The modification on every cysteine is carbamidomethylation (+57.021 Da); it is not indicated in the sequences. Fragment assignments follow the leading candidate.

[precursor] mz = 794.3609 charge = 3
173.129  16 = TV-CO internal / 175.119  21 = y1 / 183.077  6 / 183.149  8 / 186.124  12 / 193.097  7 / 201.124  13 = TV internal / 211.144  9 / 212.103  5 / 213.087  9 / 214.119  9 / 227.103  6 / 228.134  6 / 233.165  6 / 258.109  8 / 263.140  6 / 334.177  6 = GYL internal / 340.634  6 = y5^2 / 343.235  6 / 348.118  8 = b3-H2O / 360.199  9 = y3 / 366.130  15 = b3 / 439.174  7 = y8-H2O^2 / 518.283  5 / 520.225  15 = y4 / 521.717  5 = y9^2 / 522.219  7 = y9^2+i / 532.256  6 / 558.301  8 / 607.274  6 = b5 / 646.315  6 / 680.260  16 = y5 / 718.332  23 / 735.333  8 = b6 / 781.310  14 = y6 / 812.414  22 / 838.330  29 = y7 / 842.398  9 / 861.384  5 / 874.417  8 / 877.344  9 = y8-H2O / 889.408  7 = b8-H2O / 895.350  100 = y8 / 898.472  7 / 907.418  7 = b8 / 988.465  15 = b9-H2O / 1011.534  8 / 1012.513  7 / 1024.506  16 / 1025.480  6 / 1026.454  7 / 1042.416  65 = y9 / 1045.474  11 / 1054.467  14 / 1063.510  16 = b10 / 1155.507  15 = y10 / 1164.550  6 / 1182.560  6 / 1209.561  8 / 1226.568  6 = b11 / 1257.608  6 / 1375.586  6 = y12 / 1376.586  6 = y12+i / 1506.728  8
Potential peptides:
1. YSDIQQATVGYLFGGTCCGQR: secure
PTMs: only the fixed ones
Molecular formula: C101H153N29O34S2
Calculated monoisotopic mass: 2380.0576 Da
Mass error: +1.4 ppm
Cleavages seen: 15 of 20
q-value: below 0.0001
Precursor neutral mass: 2380.061 Da

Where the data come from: Cleaved with trypsin. Ions fragmented via HCD.